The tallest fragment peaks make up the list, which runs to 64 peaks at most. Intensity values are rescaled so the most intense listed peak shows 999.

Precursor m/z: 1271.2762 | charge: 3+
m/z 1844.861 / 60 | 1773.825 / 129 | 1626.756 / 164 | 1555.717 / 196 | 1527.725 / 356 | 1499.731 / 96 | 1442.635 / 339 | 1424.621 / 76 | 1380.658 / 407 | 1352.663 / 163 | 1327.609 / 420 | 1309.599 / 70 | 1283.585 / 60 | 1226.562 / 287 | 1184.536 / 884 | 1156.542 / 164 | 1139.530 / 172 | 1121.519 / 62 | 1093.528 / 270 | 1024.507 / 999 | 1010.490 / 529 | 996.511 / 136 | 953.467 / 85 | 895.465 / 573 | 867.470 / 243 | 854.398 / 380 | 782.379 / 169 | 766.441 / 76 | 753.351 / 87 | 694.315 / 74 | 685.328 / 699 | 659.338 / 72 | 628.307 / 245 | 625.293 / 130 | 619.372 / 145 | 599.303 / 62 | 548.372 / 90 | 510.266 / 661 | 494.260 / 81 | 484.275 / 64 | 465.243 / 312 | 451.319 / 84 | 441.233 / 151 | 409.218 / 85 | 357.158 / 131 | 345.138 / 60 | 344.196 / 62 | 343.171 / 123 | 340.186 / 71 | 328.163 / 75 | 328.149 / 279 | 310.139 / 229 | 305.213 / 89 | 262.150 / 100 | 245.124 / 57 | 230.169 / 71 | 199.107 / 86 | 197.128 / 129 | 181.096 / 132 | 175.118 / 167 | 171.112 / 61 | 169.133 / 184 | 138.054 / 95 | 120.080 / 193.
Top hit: [TMTpro]-C[Carbamidomethyl]YGPLEC[Carbamidomethyl]PVFPTELAFALDTSEGVTQDTFSR
Conf.: 0.99
Mods: a TMTpro tag on the N-terminus, carbamidomethylation on C1 and carbamidomethylation on C7 | Molecular formula: C163[13C]7H256N38[15N]2O55S2 | Theoretical neutral mass: 3810.8082 Da | Backbone bonds with an ion: 26 of 30 | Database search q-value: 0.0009 | Protein's organism: Mus musculus | Cleavage: one end was not made by the enzyme | Residues whose order the peaks leave open: P8-V9, P11-L14
Fragment assignments: 120.080 immonium F | 169.133 int. PV-CO | 171.112 int. PT-CO | 175.118 y1 | 181.096 int. PT-H2O | 197.128 int. PV | 199.107 int. PT | 245.124 y2-NH3 | 262.150 y2 | 305.213 tag ion | 310.139 int. PTE-H2O | 328.149 int. PTE | 340.186 int. PLE | 344.196 int. PVF | 345.138 int. TQD | 357.158 int. C[Carbamidomethyl]PV | 409.218 y3 | 441.233 int. PTEL | 465.243 b1 | 510.266 y4 | 625.293 y5 | 628.307 b2 | 659.338 int. PTELAF | 685.328 b3 | 753.351 y6 | 782.379 b4 | 854.398 y7 | 867.470 a5 | 895.465 b5 | 953.467 y8 | 996.511 a6 | 1010.490 y9 | 1024.507 b6 | 1121.519 y10-H2O | 1139.530 y10 | 1156.542 a7 | 1184.536 b7 | 1226.562 y11 | 1309.599 y12-H2O | 1327.609 y12 | 1352.663 a9 | 1380.658 b9 | 1424.621 y13-H2O | 1442.635 y13 | 1499.731 a10 | 1527.725 b10 | 1555.717 y14 | 1626.756 y15 | 1773.825 y16 | 1844.861 y17

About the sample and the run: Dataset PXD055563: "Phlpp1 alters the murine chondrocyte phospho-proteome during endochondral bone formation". Biological source: Mus musculus. Experimental condition: material: chondrocytes; extract: total protein (unenriched); fraction: 02. Protein digestion was performed with trypsin. The data come from Orbitrap Fusion Lumos.